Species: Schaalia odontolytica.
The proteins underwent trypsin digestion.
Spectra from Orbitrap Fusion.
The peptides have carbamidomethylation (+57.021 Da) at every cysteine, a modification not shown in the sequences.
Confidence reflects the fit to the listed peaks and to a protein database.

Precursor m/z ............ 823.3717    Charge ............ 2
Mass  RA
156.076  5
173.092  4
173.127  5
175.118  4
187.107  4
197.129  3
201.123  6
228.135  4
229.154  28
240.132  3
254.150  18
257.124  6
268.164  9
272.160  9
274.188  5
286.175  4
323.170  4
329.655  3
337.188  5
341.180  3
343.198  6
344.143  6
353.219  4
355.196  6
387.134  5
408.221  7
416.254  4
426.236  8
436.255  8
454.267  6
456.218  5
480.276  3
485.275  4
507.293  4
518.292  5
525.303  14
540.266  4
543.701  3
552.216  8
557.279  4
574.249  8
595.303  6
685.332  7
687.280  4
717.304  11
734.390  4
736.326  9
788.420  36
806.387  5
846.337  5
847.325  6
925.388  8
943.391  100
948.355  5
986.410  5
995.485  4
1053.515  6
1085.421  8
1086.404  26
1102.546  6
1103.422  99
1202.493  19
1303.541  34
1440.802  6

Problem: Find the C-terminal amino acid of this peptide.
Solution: H (histidine).

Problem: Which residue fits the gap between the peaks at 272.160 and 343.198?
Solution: The observed gap, 71.038, agrees with the residue mass of alanine (A), 71.037.

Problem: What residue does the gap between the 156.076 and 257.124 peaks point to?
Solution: Spacing 101.048 -> threonine (T), residue mass 101.048.

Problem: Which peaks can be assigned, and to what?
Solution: 156.076 = y1 +H | 257.124 = y2 +T | 456.218 = y4 +AQ | 717.304 = y6 +CT | 846.337 = y7 +E | 943.391 = y8 +P | 1103.422 = y9 +C | 552.216 = y9²⁺ | 1202.493 = y10 +V | 1303.541 = y11 +T | 272.160 = b3 +ASL | 343.198 = b4 +A | 925.388 = y8-H2O | 1085.421 = y9-H2O | 1086.404 = y9-NH3 | 543.701 = y9-NH3²⁺ | 254.150 = b3-H2O | 426.236 = b5-H2O | 525.303 = b6-H2O | 685.332 = b7-H2O | 173.092 = internal-AT | 173.127 = internal-SL-CO | 201.123 = internal-SL | 268.164 = internal-LAT-H2O | 286.175 = internal-LAT | 387.134 = internal-CPE | 687.280 = internal-PECTAQ

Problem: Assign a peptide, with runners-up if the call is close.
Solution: ASLATVCPECTAQTH
Confidence: confident
Close rivals: none close

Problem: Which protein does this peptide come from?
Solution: Collagen-binding protein (APY09_01955, A0A0V8RYL5), residues 1513 to 1527; the same sequence is also encoded elsewhere (other genes: 1).